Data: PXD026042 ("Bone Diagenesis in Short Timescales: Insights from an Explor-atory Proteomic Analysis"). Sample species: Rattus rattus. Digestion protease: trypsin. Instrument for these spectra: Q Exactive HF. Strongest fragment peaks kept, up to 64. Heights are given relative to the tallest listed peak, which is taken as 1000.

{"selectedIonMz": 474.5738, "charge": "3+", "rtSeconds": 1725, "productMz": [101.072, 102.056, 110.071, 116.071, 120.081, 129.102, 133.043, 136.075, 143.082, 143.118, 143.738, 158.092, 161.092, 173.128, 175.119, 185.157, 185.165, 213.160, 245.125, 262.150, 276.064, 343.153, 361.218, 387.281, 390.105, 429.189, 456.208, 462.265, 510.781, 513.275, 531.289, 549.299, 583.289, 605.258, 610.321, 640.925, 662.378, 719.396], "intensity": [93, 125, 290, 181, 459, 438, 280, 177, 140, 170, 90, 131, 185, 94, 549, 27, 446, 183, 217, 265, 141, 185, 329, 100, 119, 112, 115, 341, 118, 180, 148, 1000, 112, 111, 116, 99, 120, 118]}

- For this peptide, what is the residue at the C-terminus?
  R = arginine.

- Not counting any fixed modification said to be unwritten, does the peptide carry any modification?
  Yes. Modification entry: carbamidomethylation on C3.

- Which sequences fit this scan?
  IVC[Carbamidomethyl]DNTGISTVSR
Confidence: high

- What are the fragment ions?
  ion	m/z
imm C(cam)	133.04
y1-NH3	158.09
y1	175.12
a2	185.17
b2	213.16
y2-NH3	245.13
y2	262.15
internal C[Carbamidomethyl]D	276.06
y3	361.22
internal C[Carbamidomethyl]DN	390.11
y4	462.27
y5-H2O	531.29
y5	549.30
y6	662.38
y7	719.40